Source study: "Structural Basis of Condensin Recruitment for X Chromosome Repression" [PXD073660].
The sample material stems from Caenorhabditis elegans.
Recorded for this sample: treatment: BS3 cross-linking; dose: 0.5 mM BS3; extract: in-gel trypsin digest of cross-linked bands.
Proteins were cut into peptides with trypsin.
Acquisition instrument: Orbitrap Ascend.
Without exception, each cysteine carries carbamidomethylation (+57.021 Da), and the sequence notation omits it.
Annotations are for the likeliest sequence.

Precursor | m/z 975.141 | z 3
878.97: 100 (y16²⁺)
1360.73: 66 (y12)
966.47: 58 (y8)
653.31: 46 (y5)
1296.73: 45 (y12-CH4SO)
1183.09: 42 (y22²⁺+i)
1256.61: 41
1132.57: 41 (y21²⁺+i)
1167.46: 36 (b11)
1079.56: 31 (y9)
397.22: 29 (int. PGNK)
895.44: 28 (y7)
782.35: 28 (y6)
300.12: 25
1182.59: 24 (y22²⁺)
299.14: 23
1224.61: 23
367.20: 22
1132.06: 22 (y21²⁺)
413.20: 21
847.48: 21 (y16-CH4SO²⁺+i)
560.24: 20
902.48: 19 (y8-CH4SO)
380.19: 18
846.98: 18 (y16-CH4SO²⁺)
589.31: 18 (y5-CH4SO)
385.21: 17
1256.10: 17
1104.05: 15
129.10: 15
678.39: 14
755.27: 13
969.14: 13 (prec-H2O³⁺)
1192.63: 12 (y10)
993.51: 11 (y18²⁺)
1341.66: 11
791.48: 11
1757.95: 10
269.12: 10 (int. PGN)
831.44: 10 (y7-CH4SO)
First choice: [+43.0058]-TNGIMTGGYNDPGNKPALIALEPM[+15.9949]YAR [25%] or something unlisted [75%]